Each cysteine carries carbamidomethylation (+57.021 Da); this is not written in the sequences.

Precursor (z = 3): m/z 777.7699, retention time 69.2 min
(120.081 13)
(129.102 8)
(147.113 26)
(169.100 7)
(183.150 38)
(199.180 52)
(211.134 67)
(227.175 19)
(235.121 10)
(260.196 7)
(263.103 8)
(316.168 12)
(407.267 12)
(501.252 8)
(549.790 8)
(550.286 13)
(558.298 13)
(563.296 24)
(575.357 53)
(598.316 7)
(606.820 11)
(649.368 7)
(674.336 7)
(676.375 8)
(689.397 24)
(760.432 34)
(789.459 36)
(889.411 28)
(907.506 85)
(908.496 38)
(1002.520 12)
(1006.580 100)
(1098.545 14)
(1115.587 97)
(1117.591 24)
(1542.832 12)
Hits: {"LITNPHLPDNPIVFANPAFLK": "confident"}
Molecular formula: C111H171N27O28 | Monoisotopic mass: 2330.2787 Da | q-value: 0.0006 | Source protein: Blue-light-activated histidine kinase (BruAb2_0636, Q577Y7) | Protein positions: 35-55 | Taxon: Brucella abortus | Observed mass: 2330.288 Da | Order taken from the database: N4-H6, P8-N10, P17-A18
Annotation: {"120.081": "F immonium", "129.102": "y1-18", "147.113": "y1", "199.180": "a2", "227.175": "b2", "235.121": "int. PH", "260.196": "y2", "316.168": "int. PAF", "407.267": "y3", "549.790": "b10-17(2+)", "558.298": "b10(2+)", "575.357": "y5", "598.316": "b11-17(2+)", "606.820": "b11(2+)", "676.375": "b6", "689.397": "y6", "760.432": "y7", "789.459": "b7", "907.506": "y8", "1002.520": "y18(2+)", "1006.580": "y9", "1098.545": "b10-17", "1115.587": "b10", "1542.832": "y14"}

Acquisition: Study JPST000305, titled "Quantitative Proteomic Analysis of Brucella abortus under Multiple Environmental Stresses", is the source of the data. The material is from Brucella abortus. Digest: trypsin. Run on Q Exactive.